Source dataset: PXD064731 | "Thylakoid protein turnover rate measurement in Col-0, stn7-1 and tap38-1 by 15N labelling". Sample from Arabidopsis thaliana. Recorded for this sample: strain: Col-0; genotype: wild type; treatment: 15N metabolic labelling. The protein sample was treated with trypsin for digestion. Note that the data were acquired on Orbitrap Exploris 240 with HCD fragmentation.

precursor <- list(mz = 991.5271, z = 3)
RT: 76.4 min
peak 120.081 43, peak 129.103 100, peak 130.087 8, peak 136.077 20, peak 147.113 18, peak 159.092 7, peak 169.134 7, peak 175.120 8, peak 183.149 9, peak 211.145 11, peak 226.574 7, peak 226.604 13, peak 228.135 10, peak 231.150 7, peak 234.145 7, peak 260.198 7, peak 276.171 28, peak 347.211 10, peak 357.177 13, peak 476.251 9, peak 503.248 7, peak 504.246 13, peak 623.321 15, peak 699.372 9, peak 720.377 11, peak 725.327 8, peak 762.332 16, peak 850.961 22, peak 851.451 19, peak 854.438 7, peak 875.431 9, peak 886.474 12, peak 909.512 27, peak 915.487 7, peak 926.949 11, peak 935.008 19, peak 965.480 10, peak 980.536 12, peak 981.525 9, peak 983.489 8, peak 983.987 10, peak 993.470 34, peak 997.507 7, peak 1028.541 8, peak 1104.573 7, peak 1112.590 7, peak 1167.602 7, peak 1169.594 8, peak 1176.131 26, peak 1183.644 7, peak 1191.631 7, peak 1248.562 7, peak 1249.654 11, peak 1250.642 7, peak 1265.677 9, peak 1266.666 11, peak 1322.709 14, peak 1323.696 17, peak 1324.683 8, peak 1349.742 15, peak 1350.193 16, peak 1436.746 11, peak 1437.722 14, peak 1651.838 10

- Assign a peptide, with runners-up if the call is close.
  FKAEFPIFDKVDVNGPSTAPIYEFLK (99%)

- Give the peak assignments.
  147.113 y1 | 260.198 y2 | 699.372 y5 | 909.512 y7 | 1265.677 y11 | 1436.746 y13 | 276.171 b2 | 347.211 b3 | 476.251 b4 | 623.321 b5 | 720.377 b6 | 980.536 b8 | 1322.709 b11 | 854.438 b15 2+ | 129.103 y1-H2O | 130.087 y1-NH3 | 357.177 int. PSTA | 503.248 int. PIYE | 120.081 imm. F | 136.077 imm. Y

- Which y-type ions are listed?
  y1, y2, y5, y7, y11 and y13.

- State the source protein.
  Phospholipid hydroperoxide glutathione peroxidase 1, chloroplastic (GPX1, P52032), residues 162 to 187; it is shared, with other genes numbering 1.

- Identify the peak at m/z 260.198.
  Assignment for m/z 260.198: y2, i.e. the last 2 residues (LK), charge 1+.